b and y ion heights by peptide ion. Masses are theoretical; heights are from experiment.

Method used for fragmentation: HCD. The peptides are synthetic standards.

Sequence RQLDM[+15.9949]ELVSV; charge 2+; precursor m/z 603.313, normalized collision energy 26
118.086	9	y1
205.118	77	y2
304.187	7	y3
330.660	4	b5^2
395.182	28	b6^2
398.251	3	b3
451.724	27	b7^2
501.258	7	b8^2
513.278	6	b4
544.774	18	b9^2
660.313	5	b5
789.356	64	b6
902.440	80	b7
1001.508	100	b8
1088.541	8	b9

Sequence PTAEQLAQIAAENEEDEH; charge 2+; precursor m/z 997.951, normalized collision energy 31
156.077	64	y1
199.108	25	b2
270.145	27	b3
285.119	24	y2
399.187	74	b4
400.146	30	y3
527.246	77	b5
529.189	24	y4
640.330	55	b6
658.231	20	y5
711.367	37	b7
772.274	43	y6
839.426	44	b8
901.317	31	y7
952.510	24	b9
972.354	56	y8
1023.547	10	b10
1043.391	100	y9
1094.584	3	b11
1156.475	49	y10
1223.627	3	b12
1284.534	23	y11
1355.571	59	y12
1468.655	21	y13
1596.714	3	y14
1725.756	2	y15
1796.793	2	y16

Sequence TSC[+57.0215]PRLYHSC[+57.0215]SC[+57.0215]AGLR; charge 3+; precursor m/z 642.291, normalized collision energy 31
175.119	26	y1
189.087	14	b2
288.203	3	y2
412.181	4	y7^2
416.262	11	y4
455.697	4	y8^2
508.243	46	b8^2
524.227	21	y9^2
551.759	29	b9^2
576.292	21	y5
631.774	6	b10^2
663.324	47	y6
715.356	5	b6
755.305	6	b12^2
788.877	70	y13^2
819.335	5	b14^2
823.355	46	y7
868.893	43	y14^2
878.419	55	b7
910.387	100	y8
912.409	39	y15^2
1015.478	18	b8